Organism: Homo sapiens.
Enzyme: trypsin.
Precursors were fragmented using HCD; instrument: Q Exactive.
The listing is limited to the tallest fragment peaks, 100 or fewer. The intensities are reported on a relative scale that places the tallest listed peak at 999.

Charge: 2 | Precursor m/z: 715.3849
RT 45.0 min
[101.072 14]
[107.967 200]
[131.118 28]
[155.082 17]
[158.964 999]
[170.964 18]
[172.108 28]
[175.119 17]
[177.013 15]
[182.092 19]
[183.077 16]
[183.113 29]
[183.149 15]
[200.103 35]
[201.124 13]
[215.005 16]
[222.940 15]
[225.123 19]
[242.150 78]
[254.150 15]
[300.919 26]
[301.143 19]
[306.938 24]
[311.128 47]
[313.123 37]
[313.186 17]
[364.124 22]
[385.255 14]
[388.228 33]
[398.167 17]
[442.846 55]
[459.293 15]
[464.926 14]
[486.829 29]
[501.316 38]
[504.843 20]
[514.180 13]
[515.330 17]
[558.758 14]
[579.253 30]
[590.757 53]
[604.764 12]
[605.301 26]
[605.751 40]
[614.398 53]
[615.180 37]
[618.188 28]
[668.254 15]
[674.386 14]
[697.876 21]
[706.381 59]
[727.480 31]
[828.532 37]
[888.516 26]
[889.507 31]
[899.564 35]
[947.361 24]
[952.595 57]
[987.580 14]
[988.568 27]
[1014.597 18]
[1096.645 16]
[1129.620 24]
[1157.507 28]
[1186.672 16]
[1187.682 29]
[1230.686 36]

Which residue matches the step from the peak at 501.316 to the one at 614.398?
The distance between the peaks is 113.082, which fits the residue mass of leucine or isoleucine (L/I), 113.084.

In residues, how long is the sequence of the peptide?
It contains 13 residues.

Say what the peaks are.
175.12 y1, 388.23 y3, 501.32 y4, 614.40 y5, 727.48 y6, 828.53 y7, 899.56 y8, 1014.60 y9, 1129.62 y10, 1230.69 y11, 200.10 b2, 182.09 b2-H2O, 183.08 b2-NH3, 398.17 b4-H2O, 514.18 b5-NH3, 101.07 a1, 172.11 a2, 706.38 prec-H2O²⁺

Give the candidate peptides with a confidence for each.
QATDDATLLIVNR
Confidence: confident, 99%

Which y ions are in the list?
y1, y3, y4, y5, y6, y7, y8, y9, y10 and y11.